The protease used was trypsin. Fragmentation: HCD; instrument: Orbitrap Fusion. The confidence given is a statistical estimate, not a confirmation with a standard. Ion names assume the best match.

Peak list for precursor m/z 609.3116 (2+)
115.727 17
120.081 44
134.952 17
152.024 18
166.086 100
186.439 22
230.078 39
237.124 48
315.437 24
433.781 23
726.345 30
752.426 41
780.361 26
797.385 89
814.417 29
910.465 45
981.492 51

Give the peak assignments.
166.086 y1, 237.124 y2, 230.078 b2, 726.345 b7, 797.385 b8, 910.465 b9, 981.492 b10, 780.361 b8-17, 120.081 imm. F

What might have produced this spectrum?
NDPITGQAIAAF (0.99)

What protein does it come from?
Acetate--CoA ligase (acsA2, A0A0D8FRT3), residues 558 to 569.

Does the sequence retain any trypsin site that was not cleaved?
None.

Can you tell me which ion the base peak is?
m/z 166.086 corresponds to y1, i.e. the last residue (F), charge 1+.

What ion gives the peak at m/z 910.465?
The signal at m/z 910.465 corresponds to b9, namely the first 9 residues (NDPITGQAI), charge 1+.